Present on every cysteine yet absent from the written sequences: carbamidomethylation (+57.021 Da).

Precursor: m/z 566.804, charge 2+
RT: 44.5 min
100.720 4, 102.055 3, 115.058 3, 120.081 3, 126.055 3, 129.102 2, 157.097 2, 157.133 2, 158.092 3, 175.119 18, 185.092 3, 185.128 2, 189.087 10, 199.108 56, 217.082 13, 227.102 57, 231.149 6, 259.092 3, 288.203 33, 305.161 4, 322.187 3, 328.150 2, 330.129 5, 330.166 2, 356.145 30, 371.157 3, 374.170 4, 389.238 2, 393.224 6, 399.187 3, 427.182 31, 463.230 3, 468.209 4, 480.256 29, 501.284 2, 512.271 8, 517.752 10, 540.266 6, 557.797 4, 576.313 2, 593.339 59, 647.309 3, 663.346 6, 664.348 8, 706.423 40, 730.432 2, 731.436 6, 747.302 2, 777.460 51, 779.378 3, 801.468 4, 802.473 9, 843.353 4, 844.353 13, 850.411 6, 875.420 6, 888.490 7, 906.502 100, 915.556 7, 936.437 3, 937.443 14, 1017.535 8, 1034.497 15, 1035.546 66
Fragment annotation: {"102.06": "Imm-E", "120.08": "Imm-F", "157.13": "int(AI-CO)", "158.09": "y1-NH3", "175.12": "y1", "185.13": "int(AI)", "199.11": "a2", "227.10": "b2", "259.09": "int(EE)", "305.16": "y2-NH3", "322.19": "y2", "328.15": "a3", "330.13": "int(EEA)", "356.15": "b3", "389.24": "y7^2", "393.22": "y3", "399.19": "a4", "427.18": "b4", "463.23": "y4-NH3", "480.26": "y4", "512.27": "a5", "540.27": "b5", "557.80": "parent-H2O^2", "576.31": "y5-NH3", "593.34": "y5", "706.42": "y6", "777.46": "y7", "888.49": "y8-H2O", "906.50": "y8", "1017.54": "y9-H2O", "1035.55": "y9"}
Proposed peptides:
1. PEEAILSAFR	99%
Chemical formula: C51H81N13O16
Theoretical neutral mass: 1131.5924 Da
Explained intensity: 74%
Cleavages seen: 9 of 9
Protein: Myosin regulatory light chain 2, atrial isoform (MYL7, Q01449)
Residues: 103-112
Taxon: Homo sapiens
Observed mass: 1131.593 Da
Specificity: one end was not made by the enzyme
Order taken from the database: none

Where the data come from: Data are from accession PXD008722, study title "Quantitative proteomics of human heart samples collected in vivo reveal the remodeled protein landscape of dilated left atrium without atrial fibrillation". Sample origin: Homo sapiens. Conditions of this sample: material: right atrium biopsy; clinical group: mitral valve regurgitation; fraction: 7. Digestion was done with trypsin. Peptides were fragmented with HCD and the spectra were recorded on Q Exactive.